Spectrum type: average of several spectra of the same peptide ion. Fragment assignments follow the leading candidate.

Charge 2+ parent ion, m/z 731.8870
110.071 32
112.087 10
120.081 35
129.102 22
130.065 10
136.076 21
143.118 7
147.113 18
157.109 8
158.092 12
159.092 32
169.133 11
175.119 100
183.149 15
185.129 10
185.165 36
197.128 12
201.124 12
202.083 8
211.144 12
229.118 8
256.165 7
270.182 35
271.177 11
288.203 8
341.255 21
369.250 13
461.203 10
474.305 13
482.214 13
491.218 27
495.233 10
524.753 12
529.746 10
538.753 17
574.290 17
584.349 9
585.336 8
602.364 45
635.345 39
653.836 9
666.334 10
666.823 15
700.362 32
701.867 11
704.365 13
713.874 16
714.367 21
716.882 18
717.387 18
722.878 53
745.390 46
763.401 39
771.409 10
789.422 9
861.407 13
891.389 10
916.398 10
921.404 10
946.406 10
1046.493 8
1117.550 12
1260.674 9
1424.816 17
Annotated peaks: {"112.087": "immonium R-NH3", "157.109": "y1-H2O", "158.092": "y1-NH3", "175.119": "y1", "185.165": "a2", "256.165": "internal-VGV", "270.182": "b3", "271.177": "y2-NH3", "288.203": "y2", "341.255": "a4", "369.250": "b4", "474.305": "y4", "482.214": "y8-H2O²⁺", "584.349": "y5-H2O", "585.336": "y5-NH3", "602.364": "y5", "666.334": "y12-H2O²⁺", "722.878": "p-H2O²⁺", "861.407": "b8"}
Suggested sequence: LVGVIPEDQSVLR and a potassium ion in place of a proton (+37.956 Da), position not fixed by the fragments (prob. 99%)
From protein: Septum site-determining protein MinD (minD, P0AEZ3)

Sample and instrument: Sample origin: Escherichia coli. Frag. method: HCD.